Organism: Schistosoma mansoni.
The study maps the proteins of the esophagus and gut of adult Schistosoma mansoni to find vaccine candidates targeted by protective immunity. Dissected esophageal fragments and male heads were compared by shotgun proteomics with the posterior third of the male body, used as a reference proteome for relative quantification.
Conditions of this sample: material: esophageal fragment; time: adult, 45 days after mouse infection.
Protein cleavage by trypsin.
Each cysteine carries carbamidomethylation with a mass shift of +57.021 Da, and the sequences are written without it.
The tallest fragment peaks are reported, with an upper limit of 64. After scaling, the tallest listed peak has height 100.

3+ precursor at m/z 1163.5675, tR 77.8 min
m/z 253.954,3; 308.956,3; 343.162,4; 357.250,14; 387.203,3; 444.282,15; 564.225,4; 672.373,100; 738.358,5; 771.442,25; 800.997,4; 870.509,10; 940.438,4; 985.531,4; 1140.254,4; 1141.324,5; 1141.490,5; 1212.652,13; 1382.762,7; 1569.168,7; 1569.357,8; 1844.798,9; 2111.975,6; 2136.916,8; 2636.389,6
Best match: NSPDFGAHLPSYTDDLDFNGINDLVVPMSPIK
How sure: 0.60
Close rivals: none
Observed mass: 3487.681 Da
Explained peaks: 343.162 -> internal-IND; 357.250 -> y3; 444.282 -> y4; 564.225 -> internal-PSYTD; 672.373 -> y6; 771.442 -> y7; 870.509 -> y8; 1212.652 -> y11; 1382.762 -> y13